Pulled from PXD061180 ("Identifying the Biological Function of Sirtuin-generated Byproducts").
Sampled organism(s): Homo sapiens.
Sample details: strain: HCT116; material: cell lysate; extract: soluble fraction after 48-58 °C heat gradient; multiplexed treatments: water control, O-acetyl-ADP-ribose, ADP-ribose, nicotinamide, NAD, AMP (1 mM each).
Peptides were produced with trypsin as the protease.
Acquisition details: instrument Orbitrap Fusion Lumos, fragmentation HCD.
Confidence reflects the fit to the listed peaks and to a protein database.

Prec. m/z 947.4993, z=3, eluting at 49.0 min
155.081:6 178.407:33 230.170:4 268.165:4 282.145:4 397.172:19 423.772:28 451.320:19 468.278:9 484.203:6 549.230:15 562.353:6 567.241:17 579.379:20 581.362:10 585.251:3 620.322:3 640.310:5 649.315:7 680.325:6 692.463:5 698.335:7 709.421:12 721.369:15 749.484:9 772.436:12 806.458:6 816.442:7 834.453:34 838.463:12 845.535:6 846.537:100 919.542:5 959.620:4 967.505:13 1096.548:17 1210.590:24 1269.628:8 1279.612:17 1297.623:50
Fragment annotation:
PG internal	155.081
IPG internal	268.165
SPP internal	282.145
PPSD internal	397.172
y5 2+	423.772
y1	451.320
b1	468.278
PPSDS internal	484.203
y2-NH3	562.353
y2	579.379
b2	581.362
PPSDST internal	585.251
y3	692.463
b3	709.421
y4	749.484
y12 2+	772.436
b4	838.463
y5	846.537
y6	959.620
b5	967.505
b6	1096.548
b7	1210.590
a8	1269.628
b8-H2O	1279.612
b8	1297.623
Suggested sequence: (tmtpro)-YLQEEENSPPSDSTIPGIQK(tmtpro) (99%)
Modifications: a TMTpro tag on the N-terminus and a TMTpro tag on K20 | Calculated monoisotopic mass: 2839.4737 Da | Mass error: +0.8 ppm | Explained intensity: 71% | Bond coverage: 14 of 19 | Neutral mass: 2839.476 Da